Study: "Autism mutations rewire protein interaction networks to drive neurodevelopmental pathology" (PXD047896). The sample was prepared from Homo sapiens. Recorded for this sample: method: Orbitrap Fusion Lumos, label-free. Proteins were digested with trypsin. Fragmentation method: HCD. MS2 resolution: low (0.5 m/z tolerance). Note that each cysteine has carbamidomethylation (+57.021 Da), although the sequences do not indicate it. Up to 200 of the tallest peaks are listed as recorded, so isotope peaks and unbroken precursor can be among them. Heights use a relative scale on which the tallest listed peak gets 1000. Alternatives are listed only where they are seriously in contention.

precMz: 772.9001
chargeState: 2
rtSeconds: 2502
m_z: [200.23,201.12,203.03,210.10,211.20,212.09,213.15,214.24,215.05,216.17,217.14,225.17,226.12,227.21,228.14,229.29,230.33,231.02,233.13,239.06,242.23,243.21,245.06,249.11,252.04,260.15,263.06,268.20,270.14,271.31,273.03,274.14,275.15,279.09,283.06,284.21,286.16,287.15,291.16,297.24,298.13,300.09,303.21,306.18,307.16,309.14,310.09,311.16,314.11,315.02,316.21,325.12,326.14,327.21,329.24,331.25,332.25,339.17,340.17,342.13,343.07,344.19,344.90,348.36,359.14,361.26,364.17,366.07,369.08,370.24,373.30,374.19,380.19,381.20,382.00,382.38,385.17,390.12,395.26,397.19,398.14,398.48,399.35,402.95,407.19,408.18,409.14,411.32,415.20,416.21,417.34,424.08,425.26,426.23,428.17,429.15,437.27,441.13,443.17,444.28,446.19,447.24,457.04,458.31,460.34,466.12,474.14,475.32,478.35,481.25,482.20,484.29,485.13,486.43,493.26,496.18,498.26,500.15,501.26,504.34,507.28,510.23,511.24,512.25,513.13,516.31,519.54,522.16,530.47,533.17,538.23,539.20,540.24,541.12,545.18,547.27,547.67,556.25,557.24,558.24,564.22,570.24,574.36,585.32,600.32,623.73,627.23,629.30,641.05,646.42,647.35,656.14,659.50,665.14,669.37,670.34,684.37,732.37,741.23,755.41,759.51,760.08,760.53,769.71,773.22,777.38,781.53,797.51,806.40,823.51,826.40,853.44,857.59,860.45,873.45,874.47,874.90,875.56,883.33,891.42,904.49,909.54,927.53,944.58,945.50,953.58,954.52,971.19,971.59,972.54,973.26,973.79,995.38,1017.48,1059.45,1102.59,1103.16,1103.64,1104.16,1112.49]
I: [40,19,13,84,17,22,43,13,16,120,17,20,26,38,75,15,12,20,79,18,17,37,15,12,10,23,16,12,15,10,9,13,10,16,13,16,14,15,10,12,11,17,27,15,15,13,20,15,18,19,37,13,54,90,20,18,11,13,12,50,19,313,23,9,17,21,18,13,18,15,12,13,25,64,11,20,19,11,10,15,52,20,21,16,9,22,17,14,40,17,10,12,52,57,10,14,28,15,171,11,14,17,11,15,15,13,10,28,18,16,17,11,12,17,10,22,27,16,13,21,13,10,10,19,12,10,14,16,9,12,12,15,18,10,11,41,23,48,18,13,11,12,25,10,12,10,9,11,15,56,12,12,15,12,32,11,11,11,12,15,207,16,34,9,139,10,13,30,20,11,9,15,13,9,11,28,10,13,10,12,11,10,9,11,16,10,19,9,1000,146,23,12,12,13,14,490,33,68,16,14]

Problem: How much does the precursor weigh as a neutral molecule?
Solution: That works out to 1543.786 Da: (m/z − 1.00728) × 2.

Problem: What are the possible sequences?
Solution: TNQVMPDIVMLQR
Est. probability: 0.99
Could also be: none

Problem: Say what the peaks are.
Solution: y2 (303.21) | y4 (547.27) | y5 (646.42) | y6 (759.51) | y7 (874.47) | y8 (971.59) | y9 (1102.59) | b2 (216.17) | b3 (344.19) | b4 (443.17) | b5 (574.36) | b3-H2O (326.14) | b3-NH3 (327.21) | b4-H2O (425.26) | b4-NH3 (426.23) | b5-H2O (556.25) | a3 (316.21) | a4 (415.20) | b4 13C (444.28) | y5 13C (647.35) | y8 13C (972.54)

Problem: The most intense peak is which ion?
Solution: m/z 971.59 is assigned as y8, that is, the last 8 residues (PDIVMLQR), charge 1+.